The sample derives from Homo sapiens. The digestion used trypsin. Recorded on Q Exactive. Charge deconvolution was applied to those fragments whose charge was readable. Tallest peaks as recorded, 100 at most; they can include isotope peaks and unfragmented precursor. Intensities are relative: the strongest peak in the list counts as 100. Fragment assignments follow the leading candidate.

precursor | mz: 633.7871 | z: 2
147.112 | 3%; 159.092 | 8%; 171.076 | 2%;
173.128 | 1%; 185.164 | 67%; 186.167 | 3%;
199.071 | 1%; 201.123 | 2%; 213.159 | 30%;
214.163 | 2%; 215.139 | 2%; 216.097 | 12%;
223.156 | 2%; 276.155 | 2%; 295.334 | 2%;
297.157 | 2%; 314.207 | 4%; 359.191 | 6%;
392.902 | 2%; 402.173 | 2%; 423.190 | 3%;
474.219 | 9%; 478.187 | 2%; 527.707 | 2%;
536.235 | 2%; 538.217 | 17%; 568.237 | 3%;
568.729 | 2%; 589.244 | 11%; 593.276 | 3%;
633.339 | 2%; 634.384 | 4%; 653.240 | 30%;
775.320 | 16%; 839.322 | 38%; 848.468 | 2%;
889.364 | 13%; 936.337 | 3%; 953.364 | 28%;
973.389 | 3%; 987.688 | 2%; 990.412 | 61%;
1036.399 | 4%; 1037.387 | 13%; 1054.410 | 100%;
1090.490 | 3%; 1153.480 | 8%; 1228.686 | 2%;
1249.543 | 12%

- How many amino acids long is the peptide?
  The peptide is 11 residues long.

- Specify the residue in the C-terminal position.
  K (lysine).

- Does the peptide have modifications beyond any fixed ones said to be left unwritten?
  Modified: yes (oxidation on M9).

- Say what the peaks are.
  y1 +K (147.112), y2 +E (276.155), y3 +M[Oxidation] (423.190), y4 +D (538.217), y5 +D (653.240), y6 +W (839.322), y3-CH4SO (359.191), y4-CH4SO (474.219), y5-CH4SO (589.244), y6-CH4SO (775.320), W immonium (159.092)

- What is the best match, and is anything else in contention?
  GLVTGWDDM[Oxidation]EK
How sure: 0.95

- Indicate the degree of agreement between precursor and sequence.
  Calculated m/z: 633.7872; error: -0.1 ppm.

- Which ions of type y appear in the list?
  y1, y2, y3, y4, y5 and y6.

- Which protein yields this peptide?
  Actin-related protein T1 (ACTRT1, Q8TDG2), residues 77 to 87.